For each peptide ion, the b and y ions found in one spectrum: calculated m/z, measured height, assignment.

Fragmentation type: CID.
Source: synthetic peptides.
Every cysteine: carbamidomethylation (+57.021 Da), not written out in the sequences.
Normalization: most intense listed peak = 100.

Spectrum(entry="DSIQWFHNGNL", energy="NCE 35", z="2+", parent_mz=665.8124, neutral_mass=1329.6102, msms=[(316.150, 5, "b3"), (417.209, 3, "y4"), (444.209, 8, "b4"), (508.241, 7, "y8++"), (514.733, 2, "b8++"), (543.244, 6, "b9++"), (554.268, 19, "y5"), (564.783, 10, "y9++"), (600.265, 100, "b10++"), (608.299, 7, "y10++"), (630.288, 21, "b5"), (701.337, 24, "y6"), (777.357, 12, "b6"), (887.416, 30, "y7"), (914.416, 8, "b7"), (1015.474, 15, "y8"), (1028.458, 2, "b8"), (1085.480, 3, "b9"), (1199.523, 1, "b10")])

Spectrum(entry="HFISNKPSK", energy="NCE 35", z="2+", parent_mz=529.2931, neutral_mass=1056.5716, msms=[(234.145, 23, "y2"), (243.129, 2, "b4++"), (285.135, 45, "b2"), (287.171, 2, "y5++"), (330.687, 1, "y6++"), (331.198, 12, "y3"), (364.198, 1, "b6++"), (387.229, 1, "y7++"), (398.219, 10, "b3"), (412.724, 3, "b7++"), (456.240, 10, "b8++"), (459.293, 5, "y4"), (460.764, 44, "y8++"), (485.251, 15, "b4"), (573.336, 16, "y5"), (599.294, 9, "b5"), (660.367, 21, "y6"), (727.389, 13, "b6"), (773.452, 100, "y7"), (824.441, 20, "b7"), (911.473, 7, "b8"), (920.520, 23, "y8")])

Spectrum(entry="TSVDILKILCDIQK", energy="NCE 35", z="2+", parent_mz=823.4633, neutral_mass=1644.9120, msms=[(275.171, 4, "y2"), (388.255, 23, "y3"), (403.182, 15, "b4"), (492.310, 2, "b9++"), (503.282, 21, "y4"), (509.292, 3, "y8++"), (516.266, 18, "b5"), (565.834, 5, "y9++"), (572.326, 1, "b10++"), (622.376, 16, "y10++"), (629.350, 22, "b6"), (629.839, 10, "b11++"), (663.313, 64, "y5"), (679.889, 26, "y11++"), (729.423, 23, "y12++"), (750.411, 2, "b13++"), (757.445, 9, "b7"), (772.939, 8, "y13++"), (776.397, 84, "y6"), (870.529, 55, "b8"), (889.481, 100, "y7"), (983.614, 54, "b9"), (1017.576, 96, "y8"), (1130.660, 65, "y9"), (1143.644, 13, "b10"), (1243.744, 15, "y10"), (1258.671, 45, "b11"), (1358.771, 9, "y11"), (1371.755, 25, "b12"), (1499.814, 16, "b13")])

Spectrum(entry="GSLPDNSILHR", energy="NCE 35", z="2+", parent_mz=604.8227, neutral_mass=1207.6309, msms=[(175.119, 2, "y1"), (312.178, 5, "y2"), (370.214, 4, "y6++"), (425.262, 9, "y3"), (427.728, 2, "y7++"), (470.225, 2, "b5"), (476.254, 100, "y8++"), (532.796, 23, "y9++"), (538.346, 12, "y4"), (576.312, 3, "y10++"), (584.267, 3, "b6"), (625.378, 5, "y5"), (671.299, 9, "b7"), (739.421, 11, "y6"), (784.384, 1, "b8"), (854.448, 3, "y7"), (951.501, 34, "y8"), (1034.526, 4, "b10")])

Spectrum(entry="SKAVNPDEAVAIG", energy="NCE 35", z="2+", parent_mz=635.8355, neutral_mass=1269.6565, msms=[(216.134, 2, "b2"), (260.160, 12, "y3"), (356.685, 2, "b7++"), (386.240, 16, "b4"), (430.266, 5, "y5"), (456.725, 7, "b9++"), (500.283, 28, "b5"), (506.259, 70, "b10++"), (541.777, 14, "b11++"), (559.309, 5, "y6"), (592.320, 63, "y12++"), (597.336, 5, "b6"), (598.320, 7, "b12++"), (712.362, 7, "b7"), (771.388, 40, "y8"), (841.405, 12, "b8"), (885.431, 21, "y9"), (912.442, 2, "b9"), (1011.511, 100, "b10"), (1055.537, 2, "y11"), (1082.548, 5, "b11")])